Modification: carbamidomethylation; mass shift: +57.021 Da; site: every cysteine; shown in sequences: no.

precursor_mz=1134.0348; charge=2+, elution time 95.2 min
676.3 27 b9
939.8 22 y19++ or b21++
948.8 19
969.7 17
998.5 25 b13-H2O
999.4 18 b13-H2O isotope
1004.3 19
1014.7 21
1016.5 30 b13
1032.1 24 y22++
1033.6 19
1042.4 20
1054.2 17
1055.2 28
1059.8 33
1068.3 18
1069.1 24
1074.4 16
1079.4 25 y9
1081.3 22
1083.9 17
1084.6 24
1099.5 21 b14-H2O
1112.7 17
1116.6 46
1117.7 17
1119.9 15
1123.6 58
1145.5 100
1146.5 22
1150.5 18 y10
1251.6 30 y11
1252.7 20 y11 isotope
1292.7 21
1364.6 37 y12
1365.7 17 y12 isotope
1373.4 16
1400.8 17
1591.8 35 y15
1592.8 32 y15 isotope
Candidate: FGGGAGGGDGGILTANEKSTMQEL (90%)
Modifications: none
Molecular formula: C94H151N27O36S
Monoisotopic mass: 2266.0536 Da
Share of listed intensity explained: 37%
Bonds covered: 6 of 23
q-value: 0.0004
Protein: Keratin, type I cytoskeletal 9 (KRT9, P35527)
Taxon: Homo sapiens

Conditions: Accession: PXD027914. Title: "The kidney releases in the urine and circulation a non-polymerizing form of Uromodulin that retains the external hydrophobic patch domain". Sample origin: Homo sapiens. Experimental condition: method: Orbitrap Fusion Lumos, chymotrypsin digest, CID. The sample was digested using chymotrypsin. Ions fragmented via CID. Fragment m/z values are accurate only to about 0.5.